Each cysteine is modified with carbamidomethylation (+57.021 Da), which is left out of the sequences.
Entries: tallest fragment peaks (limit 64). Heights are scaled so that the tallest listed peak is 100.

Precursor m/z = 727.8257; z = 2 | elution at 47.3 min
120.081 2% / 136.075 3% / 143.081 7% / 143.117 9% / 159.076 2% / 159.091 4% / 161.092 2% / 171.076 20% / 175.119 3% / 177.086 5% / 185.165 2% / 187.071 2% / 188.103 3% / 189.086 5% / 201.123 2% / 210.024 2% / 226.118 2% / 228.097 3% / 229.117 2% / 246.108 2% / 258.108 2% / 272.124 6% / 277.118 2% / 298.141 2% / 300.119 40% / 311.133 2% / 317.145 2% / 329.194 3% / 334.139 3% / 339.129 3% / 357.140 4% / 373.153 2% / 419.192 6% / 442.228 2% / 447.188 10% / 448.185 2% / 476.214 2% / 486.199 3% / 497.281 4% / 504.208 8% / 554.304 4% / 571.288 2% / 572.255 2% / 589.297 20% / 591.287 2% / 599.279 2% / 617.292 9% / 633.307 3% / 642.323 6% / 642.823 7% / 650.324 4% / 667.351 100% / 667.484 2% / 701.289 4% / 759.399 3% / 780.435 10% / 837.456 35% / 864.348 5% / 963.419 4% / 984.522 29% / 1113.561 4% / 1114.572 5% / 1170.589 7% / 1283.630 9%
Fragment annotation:
- 136.075: imm. Y
- 159.076: y(2)-H2O
- 159.091: imm. W
- 177.086: y(2)
- 246.108: y(3)-H2O
- 373.153: b(3)
- 572.255: b(6)
- 591.287: y(6)
- 701.289: b(7)
- 864.348: b(8)
- 963.419: b(9)
Potential peptides:
  WGEAGAEYVVESTG [80%]
Observed mass: 1453.637 Da

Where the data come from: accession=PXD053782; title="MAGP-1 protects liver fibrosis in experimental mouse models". The sample is from Mus musculus. The peptides come from proteins digested with trypsin. MS instrument: LTQ Orbitrap Elite | fragmentation: HCD.